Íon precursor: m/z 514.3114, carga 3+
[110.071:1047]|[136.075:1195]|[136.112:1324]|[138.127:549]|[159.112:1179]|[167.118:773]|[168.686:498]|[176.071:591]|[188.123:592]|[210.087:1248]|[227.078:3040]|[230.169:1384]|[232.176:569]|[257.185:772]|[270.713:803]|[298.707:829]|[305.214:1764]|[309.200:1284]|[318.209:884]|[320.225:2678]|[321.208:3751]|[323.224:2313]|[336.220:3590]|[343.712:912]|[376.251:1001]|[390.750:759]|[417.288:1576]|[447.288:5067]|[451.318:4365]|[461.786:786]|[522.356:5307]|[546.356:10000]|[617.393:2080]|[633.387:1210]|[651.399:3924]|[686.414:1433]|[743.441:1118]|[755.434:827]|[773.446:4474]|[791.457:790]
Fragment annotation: 305.214 = tag ion | 376.251 = b1 | 447.288 = b2 | 451.318 = y1 | 522.356 = y2 | 546.356 = b3 | 617.393 = b4 | 633.387 = y3-H2O | 651.399 = y3 | 686.414 = b5-H2O | 773.446 = b6-H2O | 791.457 = b6
Candidate sequences: {"(tmtpro)-AAVASSVEAK(tmtpro)": "very strong, 99%"}
Molecular formula: C55[13C]14H119N13[15N]4O21
Share of listed intensity explained: 53%
Bond coverage: 8 of 9
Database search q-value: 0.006
Stretches of unproven order: none

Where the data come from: Proteins were subjected to digestion with trypsin. Analysis was carried out on Orbitrap Exploris 480. These are deconvoluted peaks, so an ion of higher charge, the precursor included, can appear at its 1+ m/z.